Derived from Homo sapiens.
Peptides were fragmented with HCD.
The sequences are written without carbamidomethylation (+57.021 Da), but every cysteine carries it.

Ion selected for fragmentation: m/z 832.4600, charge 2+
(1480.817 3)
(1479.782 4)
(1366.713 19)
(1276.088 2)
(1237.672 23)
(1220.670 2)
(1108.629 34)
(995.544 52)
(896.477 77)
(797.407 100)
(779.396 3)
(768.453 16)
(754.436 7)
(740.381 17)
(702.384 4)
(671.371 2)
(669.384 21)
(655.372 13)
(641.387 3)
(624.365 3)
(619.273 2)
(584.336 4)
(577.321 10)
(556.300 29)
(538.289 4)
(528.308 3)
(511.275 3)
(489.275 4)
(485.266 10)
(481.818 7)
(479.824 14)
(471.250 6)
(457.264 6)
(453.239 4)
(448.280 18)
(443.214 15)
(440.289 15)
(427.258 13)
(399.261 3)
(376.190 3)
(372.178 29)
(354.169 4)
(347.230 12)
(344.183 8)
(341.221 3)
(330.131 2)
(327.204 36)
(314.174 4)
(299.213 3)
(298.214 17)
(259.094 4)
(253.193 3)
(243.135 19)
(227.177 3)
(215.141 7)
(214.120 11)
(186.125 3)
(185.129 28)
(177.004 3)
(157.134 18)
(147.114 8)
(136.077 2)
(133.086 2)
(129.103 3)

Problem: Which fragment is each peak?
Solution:
147.114 → y1
347.230 → y3
448.280 → y4
577.321 → y5
740.381 → y6
797.407 → y7
896.477 → y8
995.544 → y9
1108.629 → y10
1237.672 → y11
1366.713 → y12
185.129 → b2
298.214 → b3
427.258 → b4
556.300 → b5
669.384 → b6
768.453 → b7
129.103 → y1-18
779.396 → y7-18
489.275 → y9-18^2
538.289 → b5-18
157.134 → a2
399.261 → a4
528.308 → a5
641.387 → a6
215.141 → internal-IE-28
227.177 → internal-II
243.135 → internal-IE
259.094 → internal-EE
354.169 → internal-IEE-18
372.178 → internal-IEE
471.250 → internal-EELV
485.266 → internal-IIEE
136.077 → Imm-Y

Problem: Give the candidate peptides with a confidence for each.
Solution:
* AIIEELVVGYETSLK - fairly high

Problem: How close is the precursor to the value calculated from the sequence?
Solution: The deviation from the calculated m/z of 832.4613 is -1.5 ppm.

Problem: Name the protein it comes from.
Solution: N-alpha-acetyltransferase 15, NatA auxiliary subunit (NAA15, Q9BXJ9), residues 340 to 354.